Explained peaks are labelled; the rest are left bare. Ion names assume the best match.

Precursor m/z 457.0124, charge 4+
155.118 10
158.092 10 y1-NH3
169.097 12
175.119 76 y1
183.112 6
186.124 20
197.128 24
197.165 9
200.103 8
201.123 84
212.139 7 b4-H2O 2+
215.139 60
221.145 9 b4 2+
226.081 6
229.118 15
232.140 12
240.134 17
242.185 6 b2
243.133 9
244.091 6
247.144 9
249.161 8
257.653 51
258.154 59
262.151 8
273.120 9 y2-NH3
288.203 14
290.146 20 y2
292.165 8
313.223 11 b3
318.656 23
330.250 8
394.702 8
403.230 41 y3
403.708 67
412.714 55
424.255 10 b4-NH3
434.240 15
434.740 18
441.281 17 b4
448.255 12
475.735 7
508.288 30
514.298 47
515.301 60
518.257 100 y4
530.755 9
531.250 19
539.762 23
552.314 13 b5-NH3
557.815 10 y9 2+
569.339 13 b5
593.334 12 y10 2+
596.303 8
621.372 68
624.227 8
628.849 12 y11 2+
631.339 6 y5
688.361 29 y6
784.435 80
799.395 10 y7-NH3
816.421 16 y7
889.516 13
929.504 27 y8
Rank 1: KIAQQAAK[Carbamidomethyl]LQGIDLDR (90%)
Modifications: carbamidomethylation on K8
Calculated monoisotopic mass: 1824.0217 Da
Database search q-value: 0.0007
Measured neutral mass: 1824.020 Da
Stretches of unproven order: K1-I2

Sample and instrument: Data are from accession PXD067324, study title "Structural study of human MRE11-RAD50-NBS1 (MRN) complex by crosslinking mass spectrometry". Organism: Homo sapiens. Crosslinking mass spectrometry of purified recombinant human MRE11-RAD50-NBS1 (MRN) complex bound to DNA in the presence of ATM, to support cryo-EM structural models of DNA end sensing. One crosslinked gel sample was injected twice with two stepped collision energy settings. Recorded for this sample: material: purified recombinant MRN complex with ATM and DNA; strain: Expi293F (expression host); treatment: BS3 crosslinking with 80 bp dsDNA, ATP and ATM; extract: in-gel trypsin digest. The proteins had been digested by trypsin. Acquired on Orbitrap Exploris 480. Where isotope peaks gave a fragment's charge, it was converted to its singly charged m/z.